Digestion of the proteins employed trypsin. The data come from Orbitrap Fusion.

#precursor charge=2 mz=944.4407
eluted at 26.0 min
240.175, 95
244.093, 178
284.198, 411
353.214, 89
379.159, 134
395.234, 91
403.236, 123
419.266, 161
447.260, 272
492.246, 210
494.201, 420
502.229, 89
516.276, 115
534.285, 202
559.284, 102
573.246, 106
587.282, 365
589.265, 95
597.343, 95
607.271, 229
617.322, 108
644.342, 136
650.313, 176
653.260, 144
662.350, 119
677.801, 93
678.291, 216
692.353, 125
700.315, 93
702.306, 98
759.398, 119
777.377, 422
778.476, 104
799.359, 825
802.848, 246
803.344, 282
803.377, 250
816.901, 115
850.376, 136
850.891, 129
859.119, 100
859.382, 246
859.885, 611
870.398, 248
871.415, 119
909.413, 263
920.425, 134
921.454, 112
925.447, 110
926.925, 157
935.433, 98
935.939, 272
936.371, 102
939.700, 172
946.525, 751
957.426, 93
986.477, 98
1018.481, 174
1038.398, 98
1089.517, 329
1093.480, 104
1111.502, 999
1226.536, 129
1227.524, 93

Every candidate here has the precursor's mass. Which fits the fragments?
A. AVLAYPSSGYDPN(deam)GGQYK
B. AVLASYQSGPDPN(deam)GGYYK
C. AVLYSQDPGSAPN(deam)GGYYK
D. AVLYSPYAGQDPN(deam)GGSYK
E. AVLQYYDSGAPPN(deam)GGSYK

C
Matched b and y fragment ions: 3 for A, 7 for B, 17 for C, 6 for D and 3 for E.

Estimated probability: 99%
Labelled peaks: y5 at 587.28 | y6 at 702.31 | y7 at 799.36 | y8 at 870.40 | y9 at 957.43 | y11 at 1111.50 | y12 at 1226.54 | y13^2+ at 677.80 | y15^2+ at 802.85 | y16^2+ at 859.38 | b3 at 284.20 | b4 at 447.26 | b5 at 534.29 | b6 at 662.35 | b7 at 777.38 | b10 at 1018.48 | b11 at 1089.52 | y11-H2O at 1093.48 | y16-H2O^2+ at 850.38 | b5-H2O at 516.28 | b6-H2O at 644.34 | a4 at 419.27 | prec-H2O^2+ at 935.43 | prec-NH3^2+ at 935.94 | internal-QD at 244.09 | internal-YSQ at 379.16 | internal-LYSQ at 492.25 | internal-PN(deam)GGYY at 653.26 | y15^2+ 13C at 803.34